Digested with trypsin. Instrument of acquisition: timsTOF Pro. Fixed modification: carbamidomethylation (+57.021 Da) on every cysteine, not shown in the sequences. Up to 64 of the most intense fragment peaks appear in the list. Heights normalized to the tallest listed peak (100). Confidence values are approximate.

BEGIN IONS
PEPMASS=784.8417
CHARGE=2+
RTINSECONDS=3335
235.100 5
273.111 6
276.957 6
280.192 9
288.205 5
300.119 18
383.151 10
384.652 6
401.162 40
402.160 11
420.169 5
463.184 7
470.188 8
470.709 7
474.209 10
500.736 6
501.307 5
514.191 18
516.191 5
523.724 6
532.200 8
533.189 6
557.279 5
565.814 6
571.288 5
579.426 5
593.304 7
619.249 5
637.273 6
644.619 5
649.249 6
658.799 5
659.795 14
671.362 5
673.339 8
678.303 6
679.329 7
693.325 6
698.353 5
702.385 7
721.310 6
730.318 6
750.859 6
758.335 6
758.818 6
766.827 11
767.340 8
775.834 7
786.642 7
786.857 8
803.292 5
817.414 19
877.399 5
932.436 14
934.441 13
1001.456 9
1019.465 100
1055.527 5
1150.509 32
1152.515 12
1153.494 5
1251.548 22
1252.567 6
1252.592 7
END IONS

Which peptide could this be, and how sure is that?
1. DTTTMSDDIDWLR, 99%

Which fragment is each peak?
300.119 b_3-H2O; 401.162 b_4-H2O; 532.200 b_5-H2O; 571.288 y_4-H2O; 702.385 y_5; 775.834 precursor-H2O²⁺; 817.414 y_6; 932.436 y_7; 1001.456 y_8-H2O; 1019.465 y_8; 1150.509 y_9; 1251.548 y_10

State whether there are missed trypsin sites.
No site was missed.

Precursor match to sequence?
Using the theoretical m/z of 784.8485, one obtains an error of -8.7 ppm.